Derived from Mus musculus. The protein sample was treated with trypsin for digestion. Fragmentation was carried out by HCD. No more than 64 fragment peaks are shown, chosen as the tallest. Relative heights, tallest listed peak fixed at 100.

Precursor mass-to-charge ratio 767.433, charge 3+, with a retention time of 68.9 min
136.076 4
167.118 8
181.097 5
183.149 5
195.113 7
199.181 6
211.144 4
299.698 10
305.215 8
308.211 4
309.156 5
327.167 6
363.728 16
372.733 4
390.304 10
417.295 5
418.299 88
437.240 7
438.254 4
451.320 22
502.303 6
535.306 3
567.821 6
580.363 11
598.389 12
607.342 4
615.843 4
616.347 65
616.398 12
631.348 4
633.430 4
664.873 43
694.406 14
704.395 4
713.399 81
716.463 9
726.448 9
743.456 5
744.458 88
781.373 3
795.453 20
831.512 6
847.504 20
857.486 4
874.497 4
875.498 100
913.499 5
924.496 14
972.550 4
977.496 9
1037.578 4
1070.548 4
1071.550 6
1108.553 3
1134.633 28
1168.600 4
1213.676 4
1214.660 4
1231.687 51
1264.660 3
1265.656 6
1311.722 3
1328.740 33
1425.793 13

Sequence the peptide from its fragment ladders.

Precursor: m/z 767.433; charge: 3+; neutral mass: 2299.277 Da.

Starting from water plus a proton (19.018), the y series reads from the C-terminus:
y1 451.320: +432.302 = K(+304.21)
y2 580.363: +129.043 = E
y3 694.406: +114.043 = N
y4 795.453: +101.047 = T
y5 924.496: +129.043 = E
y6 1037.578: +113.082 = L/I
y7 1134.633: +97.055 = P
y8 1231.687: +97.054 = P
y9 1328.740: +97.053 = P
y10 1425.793: +97.053 = P
Delta (MH+ - last y): 874.49 = a gap (residues unknown)

We read the b series from the N-terminus, starting from a proton (1.007):
b1 418.299: +417.292 = L/I with the terminal +304.21
b3 616.398: +198.099 = a gap consistent with P + T
b4 744.458: +128.060 = Q
b5 875.498: +131.040 = M
b6 972.550: +97.052 = P

The steps fix (+304.21)-L{198.099}QMPPPPLETNEK(+304.21), where a mass stands for residues that they leave open. I and L are not distinguished.

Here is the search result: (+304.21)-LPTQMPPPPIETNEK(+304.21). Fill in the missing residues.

- PT: calculated 198.100, observed 198.099
Its calculated mass is 2299.274 Da, and the precursor gives 2299.277.

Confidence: confident, 99%
Labelled peaks: [(451.320, "y1"), (580.363, "y2"), (694.406, "y3"), (795.453, "y4"), (924.496, "y5"), (1037.578, "y6"), (1134.633, "y7"), (567.821, "y7 2+"), (1231.687, "y8"), (616.347, "y8 2+"), (1328.740, "y9"), (664.873, "y9 2+"), (1425.793, "y10"), (713.399, "y10 2+"), (418.299, "b1"), (616.398, "b3"), (744.458, "b4"), (875.498, "b5"), (972.550, "b6"), (1213.676, "y8-H2O"), (1214.660, "y8-NH3"), (607.342, "y8-H2O 2+"), (1311.722, "y9-NH3"), (704.395, "y10-H2O 2+"), (598.389, "b3-H2O"), (726.448, "b4-H2O"), (857.486, "b5-H2O"), (390.304, "a1"), (716.463, "a4"), (847.504, "a5"), (167.118, "internal PP-CO"), (183.149, "internal PI-CO"), (195.113, "internal PP"), (211.144, "internal PI"), (309.156, "internal PTQ-H2O"), (327.167, "internal PTQ"), (437.240, "internal PPIE"), (502.303, "internal PPPPI"), (631.348, "internal PPPPIE"), (305.215, "whole tag")]